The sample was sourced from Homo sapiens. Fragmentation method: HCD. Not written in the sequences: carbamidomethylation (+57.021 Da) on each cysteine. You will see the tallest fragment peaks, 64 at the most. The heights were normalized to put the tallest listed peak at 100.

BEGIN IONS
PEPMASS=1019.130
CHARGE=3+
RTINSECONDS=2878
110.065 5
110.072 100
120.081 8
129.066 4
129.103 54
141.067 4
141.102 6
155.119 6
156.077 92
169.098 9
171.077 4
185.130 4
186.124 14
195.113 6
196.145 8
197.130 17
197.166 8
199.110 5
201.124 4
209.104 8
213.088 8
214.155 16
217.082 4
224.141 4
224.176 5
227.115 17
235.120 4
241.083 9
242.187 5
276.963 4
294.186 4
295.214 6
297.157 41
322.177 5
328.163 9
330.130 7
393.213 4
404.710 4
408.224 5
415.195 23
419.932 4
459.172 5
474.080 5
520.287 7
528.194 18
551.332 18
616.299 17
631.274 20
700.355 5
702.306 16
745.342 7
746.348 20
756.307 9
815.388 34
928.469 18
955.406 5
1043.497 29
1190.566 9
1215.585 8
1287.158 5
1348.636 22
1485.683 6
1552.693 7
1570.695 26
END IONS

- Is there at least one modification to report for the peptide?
  None.

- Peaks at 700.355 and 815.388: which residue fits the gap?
  The distance between the peaks is 115.033, which fits the residue mass of aspartate (D), 115.027.

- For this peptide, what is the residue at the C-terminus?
  Histidine [H].

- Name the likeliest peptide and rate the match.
  1) KLAEEEDLFDSAHPEEGDLDLASESTAH (confidence 99%)

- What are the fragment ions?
  y1 = 156.077, y2 = 227.115, y3 = 328.163, y4 = 415.195, y6 = 631.274, y7 = 702.306, y10 = 1043.497, y15 = 1570.695, b2 = 242.187, b6 = 700.355, b7 = 815.388, b8 = 928.469, b10 = 1190.566, b12 = 1348.636, b13 = 1485.683, y2-18 = 209.104, y15-18 = 1552.693, b2-18 = 224.176, b3-18 = 295.214, LA internal = 185.130, SE internal = 217.082, HP internal = 235.120, AEE internal = 330.130, AEEE internal = 459.172, PEEGD internal = 528.194, immonium H = 110.072, immonium F = 120.081